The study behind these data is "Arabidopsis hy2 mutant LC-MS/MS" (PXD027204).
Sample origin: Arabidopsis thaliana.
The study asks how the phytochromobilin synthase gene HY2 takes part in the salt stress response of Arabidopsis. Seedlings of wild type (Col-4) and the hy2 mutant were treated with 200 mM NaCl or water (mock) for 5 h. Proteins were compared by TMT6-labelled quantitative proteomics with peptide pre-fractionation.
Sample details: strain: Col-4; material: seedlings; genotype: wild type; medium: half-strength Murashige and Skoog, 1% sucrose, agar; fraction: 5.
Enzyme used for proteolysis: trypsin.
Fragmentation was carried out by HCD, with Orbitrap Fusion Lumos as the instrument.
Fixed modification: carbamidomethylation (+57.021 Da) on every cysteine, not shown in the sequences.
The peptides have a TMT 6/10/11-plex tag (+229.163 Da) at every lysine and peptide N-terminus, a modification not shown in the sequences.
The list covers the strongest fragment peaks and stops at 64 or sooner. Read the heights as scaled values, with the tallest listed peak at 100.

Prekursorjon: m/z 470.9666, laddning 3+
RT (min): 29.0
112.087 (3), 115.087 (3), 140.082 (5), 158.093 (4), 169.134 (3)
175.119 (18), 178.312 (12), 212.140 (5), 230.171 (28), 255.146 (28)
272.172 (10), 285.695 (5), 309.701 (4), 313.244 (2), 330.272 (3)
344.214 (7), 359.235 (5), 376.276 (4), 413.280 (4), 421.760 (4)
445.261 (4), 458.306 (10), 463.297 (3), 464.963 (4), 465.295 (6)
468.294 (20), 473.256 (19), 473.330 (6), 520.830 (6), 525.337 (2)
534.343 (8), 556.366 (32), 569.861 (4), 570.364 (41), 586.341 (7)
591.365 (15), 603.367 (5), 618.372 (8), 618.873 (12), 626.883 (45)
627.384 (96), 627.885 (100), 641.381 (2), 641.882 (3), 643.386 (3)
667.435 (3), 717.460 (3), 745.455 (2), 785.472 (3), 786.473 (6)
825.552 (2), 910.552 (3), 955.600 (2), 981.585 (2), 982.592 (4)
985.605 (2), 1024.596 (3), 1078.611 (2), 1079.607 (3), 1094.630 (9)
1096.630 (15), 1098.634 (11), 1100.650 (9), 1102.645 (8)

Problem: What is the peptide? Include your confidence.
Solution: NELKPVPR, confident, 99%

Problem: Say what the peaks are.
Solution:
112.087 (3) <imm. R-NH3>, 115.087 (3) <unassigned>, 140.082 (5) <unassigned>, 158.093 (4) <y1-NH3+>, 169.134 (3) <unassigned>
175.119 (18) <y1+>, 178.312 (12) <unassigned>, 212.140 (5) <unassigned>, 230.171 (28) <intact tag>, 255.146 (28) <y2-NH3+>
272.172 (10) <y2+>, 285.695 (5) <unassigned>, 309.701 (4) <unassigned>, 313.244 (2) <unassigned>, 330.272 (3) <unassigned>
344.214 (7) <b1+>, 359.235 (5) <unassigned>, 376.276 (4) <unassigned>, 413.280 (4) <y5++>, 421.760 (4) <unassigned>
445.261 (4) <a2+>, 458.306 (10) <unassigned>, 463.297 (3) <b4-H2O++>, 464.963 (4) <prec-H2O+++>, 465.295 (6) <prec-NH3+++>
468.294 (20) <y4+>, 473.256 (19) <b2+>, 473.330 (6) <unassigned>, 520.830 (6) <b5++>, 525.337 (2) <y7-H2O++>
534.343 (8) <y7++>, 556.366 (32) <unassigned>, 569.861 (4) <unassigned>, 570.364 (41) <b6++>, 586.341 (7) <b3+>
591.365 (15) <unassigned>, 603.367 (5) <unassigned>, 618.372 (8) <unassigned>, 618.873 (12) <unassigned>, 626.883 (45) <unassigned>
627.384 (96) <unassigned>, 627.885 (100) <unassigned>, 641.381 (2) <unassigned>, 641.882 (3) <unassigned>, 643.386 (3) <unassigned>
667.435 (3) <unassigned>, 717.460 (3) <unassigned>, 745.455 (2) <unassigned>, 785.472 (3) <unassigned>, 786.473 (6) <unassigned>
825.552 (2) <y5+>, 910.552 (3) <unassigned>, 955.600 (2) <unassigned>, 981.585 (2) <unassigned>, 982.592 (4) <unassigned>
985.605 (2) <unassigned>, 1024.596 (3) <unassigned>, 1078.611 (2) <unassigned>, 1079.607 (3) <unassigned>, 1094.630 (9) <unassigned>
1096.630 (15) <unassigned>, 1098.634 (11) <unassigned>, 1100.650 (9) <unassigned>, 1102.645 (8) <unassigned>

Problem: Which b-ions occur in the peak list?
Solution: b1, b2, b3, b5 and b6.

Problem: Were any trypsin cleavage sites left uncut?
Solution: Zero missed sites.

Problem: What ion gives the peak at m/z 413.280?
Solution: The signal at m/z 413.280 corresponds to y5++, namely the last 5 residues (KPVPR), charge 2+.

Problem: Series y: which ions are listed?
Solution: y1, y2, y4, y5 and y7.